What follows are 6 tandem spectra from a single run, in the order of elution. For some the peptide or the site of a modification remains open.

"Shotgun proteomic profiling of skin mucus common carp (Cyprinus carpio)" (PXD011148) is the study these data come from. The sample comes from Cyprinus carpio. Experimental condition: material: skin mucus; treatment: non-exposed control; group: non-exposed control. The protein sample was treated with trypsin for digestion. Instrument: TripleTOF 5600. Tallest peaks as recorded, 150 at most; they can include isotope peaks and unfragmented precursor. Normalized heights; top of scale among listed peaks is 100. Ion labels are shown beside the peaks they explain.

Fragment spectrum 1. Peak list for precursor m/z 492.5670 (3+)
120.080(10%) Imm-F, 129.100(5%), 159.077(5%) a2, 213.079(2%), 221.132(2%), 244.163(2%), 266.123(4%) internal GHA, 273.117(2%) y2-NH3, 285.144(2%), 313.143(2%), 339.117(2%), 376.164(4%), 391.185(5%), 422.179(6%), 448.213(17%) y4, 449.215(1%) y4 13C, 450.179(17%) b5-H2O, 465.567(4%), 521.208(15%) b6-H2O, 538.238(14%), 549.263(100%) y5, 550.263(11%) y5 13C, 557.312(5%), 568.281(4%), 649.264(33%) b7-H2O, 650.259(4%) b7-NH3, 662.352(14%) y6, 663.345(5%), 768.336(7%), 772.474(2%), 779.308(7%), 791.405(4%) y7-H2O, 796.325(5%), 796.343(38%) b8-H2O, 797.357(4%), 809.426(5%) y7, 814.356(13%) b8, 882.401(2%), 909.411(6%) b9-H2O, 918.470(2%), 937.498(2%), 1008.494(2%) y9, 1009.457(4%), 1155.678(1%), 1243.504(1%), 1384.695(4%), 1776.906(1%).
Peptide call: EGSGHAQFITGTDR (good)
Chemical formula: C61H94N20O23 | Calculated monoisotopic mass: 1474.6801 Da | Precursor error: -0.6 ppm | Intensity explained: 74% | Bonds covered: 5 of 13 | Residues the ladder does not order: E1-H5, A6-Q7, G11-R14

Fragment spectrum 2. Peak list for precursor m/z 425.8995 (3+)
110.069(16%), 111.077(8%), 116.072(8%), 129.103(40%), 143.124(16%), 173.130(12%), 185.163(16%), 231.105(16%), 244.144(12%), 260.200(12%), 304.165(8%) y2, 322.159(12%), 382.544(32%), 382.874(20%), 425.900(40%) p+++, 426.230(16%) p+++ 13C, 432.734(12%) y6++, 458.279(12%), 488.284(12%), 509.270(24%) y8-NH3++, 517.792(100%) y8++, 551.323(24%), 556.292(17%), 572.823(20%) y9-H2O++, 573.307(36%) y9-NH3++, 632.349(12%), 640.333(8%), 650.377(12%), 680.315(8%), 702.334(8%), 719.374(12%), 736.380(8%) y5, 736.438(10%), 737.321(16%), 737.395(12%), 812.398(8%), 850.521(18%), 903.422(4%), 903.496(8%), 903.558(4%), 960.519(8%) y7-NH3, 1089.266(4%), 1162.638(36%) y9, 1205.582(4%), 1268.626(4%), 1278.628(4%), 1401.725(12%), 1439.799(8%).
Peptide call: (ac)-AQGLKERFER (good)
Chemical formula: C55H90N18O17 | Calculated monoisotopic mass: 1274.6731 Da | Precursor error: +2.8 ppm | Intensity explained: 40% | Bonds covered: 5 of 9 | Residues the ladder does not order: G3-L4, E6-F8, E9-R10

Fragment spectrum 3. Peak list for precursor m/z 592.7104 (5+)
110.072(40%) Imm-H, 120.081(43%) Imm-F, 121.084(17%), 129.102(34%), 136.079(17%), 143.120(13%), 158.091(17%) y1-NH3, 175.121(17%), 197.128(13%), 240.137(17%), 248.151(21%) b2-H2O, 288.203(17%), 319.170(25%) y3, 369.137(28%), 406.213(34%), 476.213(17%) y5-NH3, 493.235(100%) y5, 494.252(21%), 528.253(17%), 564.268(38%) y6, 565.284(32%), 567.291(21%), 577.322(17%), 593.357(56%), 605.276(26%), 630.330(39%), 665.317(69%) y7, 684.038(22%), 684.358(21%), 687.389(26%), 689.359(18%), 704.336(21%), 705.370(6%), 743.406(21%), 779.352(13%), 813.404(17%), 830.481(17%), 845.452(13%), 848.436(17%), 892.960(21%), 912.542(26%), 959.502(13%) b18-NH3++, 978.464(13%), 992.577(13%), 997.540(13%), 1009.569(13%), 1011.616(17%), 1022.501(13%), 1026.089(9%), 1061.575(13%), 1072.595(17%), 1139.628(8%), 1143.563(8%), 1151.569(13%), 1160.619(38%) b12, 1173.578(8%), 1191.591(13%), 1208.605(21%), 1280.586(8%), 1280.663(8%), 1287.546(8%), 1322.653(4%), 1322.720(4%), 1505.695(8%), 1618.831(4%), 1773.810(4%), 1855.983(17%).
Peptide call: HKGGRPLNTGAALQYVRDNVFTASSGSR (tentative)

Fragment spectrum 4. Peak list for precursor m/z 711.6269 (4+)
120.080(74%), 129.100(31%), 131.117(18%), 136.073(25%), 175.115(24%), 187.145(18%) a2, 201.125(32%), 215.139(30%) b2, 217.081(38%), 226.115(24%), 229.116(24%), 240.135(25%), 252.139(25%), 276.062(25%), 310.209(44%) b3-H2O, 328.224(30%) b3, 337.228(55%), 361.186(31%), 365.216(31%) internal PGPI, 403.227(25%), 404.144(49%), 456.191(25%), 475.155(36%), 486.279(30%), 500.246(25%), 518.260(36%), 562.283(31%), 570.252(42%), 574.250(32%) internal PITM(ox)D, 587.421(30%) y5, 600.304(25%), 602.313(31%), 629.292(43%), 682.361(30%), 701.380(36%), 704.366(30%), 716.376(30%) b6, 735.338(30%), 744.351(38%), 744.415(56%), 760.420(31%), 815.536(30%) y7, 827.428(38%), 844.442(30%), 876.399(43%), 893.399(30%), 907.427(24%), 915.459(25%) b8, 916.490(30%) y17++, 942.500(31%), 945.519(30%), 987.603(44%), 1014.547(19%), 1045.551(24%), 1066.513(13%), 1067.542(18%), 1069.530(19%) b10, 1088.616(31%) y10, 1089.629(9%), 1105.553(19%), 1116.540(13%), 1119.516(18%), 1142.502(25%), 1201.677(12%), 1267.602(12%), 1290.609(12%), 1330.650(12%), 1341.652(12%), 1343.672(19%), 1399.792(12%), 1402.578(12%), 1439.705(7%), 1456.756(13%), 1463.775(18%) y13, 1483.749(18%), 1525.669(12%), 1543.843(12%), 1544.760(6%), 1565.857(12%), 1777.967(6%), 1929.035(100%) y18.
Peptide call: LTLIC(cam)DQAPGPITM(ox)DLTGDLDALKKK (good)
Chemical formula: C123H211N31O41S2 | Calculated monoisotopic mass: 2842.4820 Da | Precursor error: -1.2 ppm | Intensity explained: 23% | Bonds covered: 10 of 25 | Residues the ladder does not order: L1-T2, I4-D6, Q7-A8, P11-T13, M14-L16, T17-D19, L20-D21, A22-K26

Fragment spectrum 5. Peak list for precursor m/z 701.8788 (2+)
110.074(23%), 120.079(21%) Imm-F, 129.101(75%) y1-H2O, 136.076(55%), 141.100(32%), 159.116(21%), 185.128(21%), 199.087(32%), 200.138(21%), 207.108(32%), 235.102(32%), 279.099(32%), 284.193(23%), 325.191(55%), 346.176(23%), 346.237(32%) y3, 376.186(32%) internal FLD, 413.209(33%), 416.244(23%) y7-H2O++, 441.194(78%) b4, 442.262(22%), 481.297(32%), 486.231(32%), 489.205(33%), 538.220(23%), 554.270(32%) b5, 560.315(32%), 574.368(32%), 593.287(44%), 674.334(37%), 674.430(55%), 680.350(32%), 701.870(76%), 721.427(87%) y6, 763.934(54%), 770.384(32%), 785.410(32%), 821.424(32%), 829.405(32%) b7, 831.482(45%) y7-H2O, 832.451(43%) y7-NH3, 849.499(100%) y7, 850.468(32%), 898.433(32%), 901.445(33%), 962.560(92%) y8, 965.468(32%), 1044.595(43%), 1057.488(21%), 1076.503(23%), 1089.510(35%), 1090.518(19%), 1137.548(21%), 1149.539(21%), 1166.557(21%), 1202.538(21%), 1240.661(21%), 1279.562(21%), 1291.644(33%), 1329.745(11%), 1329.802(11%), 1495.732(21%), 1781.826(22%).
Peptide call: (pyro)-QSEILQFLDAKK (good)
Chemical formula: C64H103N15O20 | Calculated monoisotopic mass: 1401.7504 Da | Precursor error: -5.2 ppm | Intensity explained: 31% | Bonds covered: 5 of 11 | Residues the ladder does not order: Q1-I4, L8-D9, A10-K12

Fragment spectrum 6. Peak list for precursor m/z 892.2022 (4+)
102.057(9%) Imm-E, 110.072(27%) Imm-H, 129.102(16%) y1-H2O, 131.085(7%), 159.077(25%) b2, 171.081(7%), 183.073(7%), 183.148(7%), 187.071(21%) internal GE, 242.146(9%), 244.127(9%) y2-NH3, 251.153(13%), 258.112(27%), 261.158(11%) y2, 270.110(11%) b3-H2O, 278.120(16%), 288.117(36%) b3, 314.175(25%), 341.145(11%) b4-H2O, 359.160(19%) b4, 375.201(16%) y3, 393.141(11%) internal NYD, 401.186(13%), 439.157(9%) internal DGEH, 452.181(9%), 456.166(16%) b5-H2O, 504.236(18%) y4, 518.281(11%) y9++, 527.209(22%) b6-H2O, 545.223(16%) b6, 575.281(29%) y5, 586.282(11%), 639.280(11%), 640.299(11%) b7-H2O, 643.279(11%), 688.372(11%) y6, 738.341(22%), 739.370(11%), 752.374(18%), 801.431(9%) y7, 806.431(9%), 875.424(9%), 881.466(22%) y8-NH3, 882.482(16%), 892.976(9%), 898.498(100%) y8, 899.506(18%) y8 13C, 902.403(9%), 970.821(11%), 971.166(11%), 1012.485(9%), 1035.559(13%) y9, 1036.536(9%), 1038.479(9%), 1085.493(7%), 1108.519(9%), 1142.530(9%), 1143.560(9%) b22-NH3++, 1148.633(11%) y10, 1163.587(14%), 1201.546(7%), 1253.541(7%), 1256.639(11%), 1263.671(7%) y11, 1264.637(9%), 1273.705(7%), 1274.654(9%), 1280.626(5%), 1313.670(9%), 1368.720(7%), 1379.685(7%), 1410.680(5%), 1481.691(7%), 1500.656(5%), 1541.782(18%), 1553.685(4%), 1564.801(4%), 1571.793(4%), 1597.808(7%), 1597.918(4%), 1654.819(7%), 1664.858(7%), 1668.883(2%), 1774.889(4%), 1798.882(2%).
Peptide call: TGEADAITVDGEHVYLAGLINYDLHPIIAENNK (good)
Chemical formula: C158H245N41O53 | Calculated monoisotopic mass: 3564.7736 Da | Precursor error: +1.7 ppm | Intensity explained: 52% | Bonds covered: 14 of 32 | Residues the ladder does not order: T1-G2, D5-A6, I7-Y22, N32-K33